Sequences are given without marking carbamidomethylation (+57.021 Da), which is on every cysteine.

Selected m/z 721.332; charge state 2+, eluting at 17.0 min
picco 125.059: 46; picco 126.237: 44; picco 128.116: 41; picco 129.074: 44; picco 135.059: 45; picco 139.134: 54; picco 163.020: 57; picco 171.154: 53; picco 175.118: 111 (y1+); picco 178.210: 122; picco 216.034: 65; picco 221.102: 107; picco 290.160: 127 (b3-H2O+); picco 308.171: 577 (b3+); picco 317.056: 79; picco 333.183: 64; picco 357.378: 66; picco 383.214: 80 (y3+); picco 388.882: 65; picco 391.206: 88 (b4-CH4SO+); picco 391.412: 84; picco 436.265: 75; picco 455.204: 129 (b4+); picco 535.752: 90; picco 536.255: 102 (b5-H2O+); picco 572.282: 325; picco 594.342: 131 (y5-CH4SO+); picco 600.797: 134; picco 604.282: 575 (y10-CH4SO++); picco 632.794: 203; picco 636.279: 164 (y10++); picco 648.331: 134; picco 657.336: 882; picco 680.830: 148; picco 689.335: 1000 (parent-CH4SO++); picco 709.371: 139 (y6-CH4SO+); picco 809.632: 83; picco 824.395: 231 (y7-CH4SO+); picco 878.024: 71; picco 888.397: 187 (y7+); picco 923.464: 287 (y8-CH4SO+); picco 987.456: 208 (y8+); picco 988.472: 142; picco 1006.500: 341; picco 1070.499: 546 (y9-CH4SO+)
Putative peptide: LGHM[Oxidation]VDDKM[Oxidation]HAR, secure, 99%
Calculated mass: 1440.6602 Da
Matched intensity: 56%
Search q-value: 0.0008
From protein: DNA-directed RNA polymerase subunit beta (rpoB, A5FIJ3)
Order not fixed by the main ion series: L1-G2, D6-M9, H10-A11

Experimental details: Sample organism: Flavobacterium johnsoniae UW101. Conditions of this sample: strain: UW101; material: soluble fraction; extract: SDS-PAGE gel bands, trypsin digest. Proteolytic enzyme: trypsin. Tandem mass spectra were obtained on Orbitrap Fusion Lumos.